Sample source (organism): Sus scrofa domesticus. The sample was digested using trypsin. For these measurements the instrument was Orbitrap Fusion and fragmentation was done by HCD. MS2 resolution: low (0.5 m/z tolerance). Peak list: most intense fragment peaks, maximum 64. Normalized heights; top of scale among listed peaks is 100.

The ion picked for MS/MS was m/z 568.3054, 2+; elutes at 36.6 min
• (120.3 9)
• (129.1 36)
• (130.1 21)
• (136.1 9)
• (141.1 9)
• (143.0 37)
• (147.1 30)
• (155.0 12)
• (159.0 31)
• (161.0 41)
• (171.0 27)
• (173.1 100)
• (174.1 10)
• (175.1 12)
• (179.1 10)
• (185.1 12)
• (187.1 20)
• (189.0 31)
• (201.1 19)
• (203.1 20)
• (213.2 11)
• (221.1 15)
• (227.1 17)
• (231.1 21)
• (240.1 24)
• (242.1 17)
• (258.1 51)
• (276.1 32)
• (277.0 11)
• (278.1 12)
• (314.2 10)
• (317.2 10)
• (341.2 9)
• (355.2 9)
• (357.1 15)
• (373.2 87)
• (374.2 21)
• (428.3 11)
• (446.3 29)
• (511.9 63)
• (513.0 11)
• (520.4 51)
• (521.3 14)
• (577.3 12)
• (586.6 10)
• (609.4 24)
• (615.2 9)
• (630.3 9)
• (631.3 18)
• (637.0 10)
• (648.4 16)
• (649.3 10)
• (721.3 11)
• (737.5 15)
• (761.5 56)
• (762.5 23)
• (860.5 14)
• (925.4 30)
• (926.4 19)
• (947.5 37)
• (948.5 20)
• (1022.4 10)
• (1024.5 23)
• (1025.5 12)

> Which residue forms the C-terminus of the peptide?
Lysine (K)

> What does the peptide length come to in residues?
Its length is 10 residues.

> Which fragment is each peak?
373.2 y3, 761.5 y6, 520.4 y4, 258.1 b3-H2O, 161.0 a2, 947.5 y8, 129.1 y1-H2O, 276.1 y2 or b3, 189.0 b2, 147.1 y1, 171.0 b2-H2O, 762.5 y6 iso1, 374.2 y3 iso1, 948.5 y8 iso1, 631.3 y5-NH3, 648.4 y5, 357.1 b4-H2O, 860.5 y7 or b8, 521.3 y4 iso1, 630.3 y5-H2O, 355.2 y3-H2O

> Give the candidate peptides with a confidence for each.
STSVLQFPEK
Conf.: firm, 99%
Other candidates: n/a

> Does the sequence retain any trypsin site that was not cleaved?
None.